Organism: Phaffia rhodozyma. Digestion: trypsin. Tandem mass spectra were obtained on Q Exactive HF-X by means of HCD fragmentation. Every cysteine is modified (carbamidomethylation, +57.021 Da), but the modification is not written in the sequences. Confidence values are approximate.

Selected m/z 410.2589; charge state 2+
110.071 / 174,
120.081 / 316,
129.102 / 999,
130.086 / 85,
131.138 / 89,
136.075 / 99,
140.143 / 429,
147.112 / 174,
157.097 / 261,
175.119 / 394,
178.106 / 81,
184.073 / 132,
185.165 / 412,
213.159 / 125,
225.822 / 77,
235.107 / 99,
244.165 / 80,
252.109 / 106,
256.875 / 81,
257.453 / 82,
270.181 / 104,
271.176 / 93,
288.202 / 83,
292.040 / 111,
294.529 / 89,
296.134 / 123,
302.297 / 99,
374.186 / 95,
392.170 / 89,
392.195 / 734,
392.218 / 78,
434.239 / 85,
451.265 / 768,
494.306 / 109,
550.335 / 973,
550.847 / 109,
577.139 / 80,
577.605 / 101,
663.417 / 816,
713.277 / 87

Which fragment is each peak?
- y1 +R, 175.119
- y2 +L, 288.202
- y3 +Y, 451.265
- y4 +V, 550.335
- y5 +I, 663.417
- b2 +GV, 157.097
- b3 +I, 270.181
- y2-NH3, 271.176
- y3-NH3, 434.239
- a2, 129.102
- internal-VI-CO, 185.165
- internal-VI, 213.159
- imm Y, 136.075

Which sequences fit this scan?
GVIVYLR (0.98)

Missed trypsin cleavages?
It has none.

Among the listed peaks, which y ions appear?
y1, y2, y3, y4 and y5.

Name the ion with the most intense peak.
The peak at m/z 129.102 is a2: the first 2 residues (GV), charge 1+, minus CO.